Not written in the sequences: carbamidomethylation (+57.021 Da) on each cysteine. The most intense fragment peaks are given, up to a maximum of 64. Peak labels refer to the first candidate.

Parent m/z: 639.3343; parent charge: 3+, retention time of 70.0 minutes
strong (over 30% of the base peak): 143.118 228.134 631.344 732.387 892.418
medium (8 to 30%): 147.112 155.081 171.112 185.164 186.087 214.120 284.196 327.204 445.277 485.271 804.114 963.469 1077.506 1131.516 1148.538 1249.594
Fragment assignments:
- 147.112: y1+ +K
- 445.277: y4+ +QGL
- 631.344: y6+ +GE
- 732.387: y7+ +T
- 892.418: y8+ +C
- 963.469: y9+ +A
- 1077.506: y10+ +N
- 1148.538: y11+ +A
- 171.112: b2+ +AV
- 284.196: b3+ +I
- 1131.516: y11-NH3+
- 143.118: a2+
- 186.087: internal-AN
- 214.120: internal-VN
- 327.204: internal-IVN
Peptide: AVIVNSAIANACTGEQGLK (prob. 0.99)
PTMs: only the fixed ones
Formula: C80H138N24O28S
Precursor mass error: -1.2 ppm
Backbone bonds with an ion: 10 of 18
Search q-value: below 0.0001
Precursor neutral mass: 1914.981 Da
Residues whose order the peaks leave open: A1-V2, V4-I8, G14-E15, Q16-L18

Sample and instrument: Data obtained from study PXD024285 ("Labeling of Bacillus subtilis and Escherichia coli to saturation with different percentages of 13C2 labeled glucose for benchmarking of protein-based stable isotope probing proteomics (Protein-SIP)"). Species listed for the study: Escherichia coli and Bacillus subtilis subsp. subtilis 6051-HGW. Sample conditions: strain: ATCC 6051; material: cells; medium: Bacillus minimal medium with glucose; treatment: glucose-2-13C labeling; dose: 0% 13C2 glucose (natural abundance). The protease used was trypsin. Instrument: Q Exactive Plus, HCD.